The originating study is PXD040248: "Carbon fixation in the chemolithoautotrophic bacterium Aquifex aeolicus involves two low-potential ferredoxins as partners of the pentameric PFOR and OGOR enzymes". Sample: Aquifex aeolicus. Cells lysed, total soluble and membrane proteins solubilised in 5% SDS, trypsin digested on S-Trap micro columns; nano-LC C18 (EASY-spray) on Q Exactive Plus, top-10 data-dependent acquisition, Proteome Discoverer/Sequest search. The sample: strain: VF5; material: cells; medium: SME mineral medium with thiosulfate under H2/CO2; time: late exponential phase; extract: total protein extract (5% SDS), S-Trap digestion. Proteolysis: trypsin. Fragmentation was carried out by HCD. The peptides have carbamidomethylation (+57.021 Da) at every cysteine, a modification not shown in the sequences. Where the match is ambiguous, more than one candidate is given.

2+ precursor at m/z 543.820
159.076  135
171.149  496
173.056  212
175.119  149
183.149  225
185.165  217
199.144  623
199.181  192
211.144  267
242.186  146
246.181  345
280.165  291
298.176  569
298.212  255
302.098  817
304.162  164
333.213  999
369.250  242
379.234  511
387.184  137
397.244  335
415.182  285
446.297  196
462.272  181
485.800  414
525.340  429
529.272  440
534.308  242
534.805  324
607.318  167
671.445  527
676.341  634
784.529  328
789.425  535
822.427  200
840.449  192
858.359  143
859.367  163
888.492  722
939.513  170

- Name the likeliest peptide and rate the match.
  1. VVVIFPEGAR [0.99]

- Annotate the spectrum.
  y1 at 175.119, y5 at 529.272, y6 at 676.341, y7 at 789.425, y8 at 888.492, b2 at 199.144, b3 at 298.212, a2 at 171.149

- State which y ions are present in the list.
  y1, y5, y6, y7 and y8.

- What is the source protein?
  Long-chain-fatty-acid CoA ligase (fadD, O67119), residues 729 to 738.

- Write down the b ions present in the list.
  b2 and b3.

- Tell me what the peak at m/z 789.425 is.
  That's y7 at m/z 789.425, in other words the last 7 residues (IFPEGAR), charge 1+.